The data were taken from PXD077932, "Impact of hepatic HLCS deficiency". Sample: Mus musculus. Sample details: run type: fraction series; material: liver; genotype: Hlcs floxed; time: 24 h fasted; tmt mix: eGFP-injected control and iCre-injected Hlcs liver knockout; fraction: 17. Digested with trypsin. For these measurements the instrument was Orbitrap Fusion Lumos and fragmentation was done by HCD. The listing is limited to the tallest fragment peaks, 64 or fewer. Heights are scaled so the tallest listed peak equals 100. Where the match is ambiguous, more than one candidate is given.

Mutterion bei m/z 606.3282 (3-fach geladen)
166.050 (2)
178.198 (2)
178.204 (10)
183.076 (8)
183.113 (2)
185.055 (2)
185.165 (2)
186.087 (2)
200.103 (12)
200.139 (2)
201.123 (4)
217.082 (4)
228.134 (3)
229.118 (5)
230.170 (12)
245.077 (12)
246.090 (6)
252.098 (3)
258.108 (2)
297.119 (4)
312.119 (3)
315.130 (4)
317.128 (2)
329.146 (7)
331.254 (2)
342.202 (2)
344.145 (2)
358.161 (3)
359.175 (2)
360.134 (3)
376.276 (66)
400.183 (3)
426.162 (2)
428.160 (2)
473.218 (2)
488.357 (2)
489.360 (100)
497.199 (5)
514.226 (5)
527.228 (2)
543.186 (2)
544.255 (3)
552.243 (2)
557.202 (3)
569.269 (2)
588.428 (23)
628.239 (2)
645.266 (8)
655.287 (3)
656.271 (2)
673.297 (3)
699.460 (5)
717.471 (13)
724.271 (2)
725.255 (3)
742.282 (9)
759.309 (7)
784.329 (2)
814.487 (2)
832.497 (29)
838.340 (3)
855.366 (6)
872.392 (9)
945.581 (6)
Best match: AQEANMNLLDEVLK(tmt), 99%
PTMs: a TMT 6/10/11-plex tag on K14; Calculated mass: 1815.9603 Da; Mass error: +1.3 ppm; Explained intensity: 87%; Cleavages seen: 12 of 13; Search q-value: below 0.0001; Protein: Alpha-aminoadipic semialdehyde synthase, mitochondrial (Aass, Q99K67); Residues: 115-128; Observed mass: 1815.963 Da
Explained peaks: y2 = 489.360; y1 = 376.276; y5 = 832.497; y3 = 588.428; y4 = 717.471; whole tag = 230.170; DE internal = 245.077; b2 = 200.103; b8 = 872.392; b7-NH3 = 742.282; b6 = 645.266; b2-NH3 = 183.076; b3 = 329.146; b7 = 759.309; y6 = 945.581; NM internal = 246.090; b8-NH3 = 855.366; y4-H2O = 699.460; b5 = 514.226; b5-NH3 = 497.199; LD internal = 229.118; EAN-H2O internal = 297.119; DE-CO internal = 217.082; EAN internal = 315.130; LD-CO internal = 201.123; b4 = 400.183; b3-NH3 = 312.119; LDE internal = 358.161; NL internal = 228.134; NMN internal = 360.134; b6-NH3 = 628.239; NMNL internal = 473.218; MNL internal = 359.175; DEV internal = 344.145; y5-H2O = 814.487; NL-CO internal = 200.139; LLD internal = 342.202; AN internal = 186.087; QE internal = 258.108; ANM internal = 317.128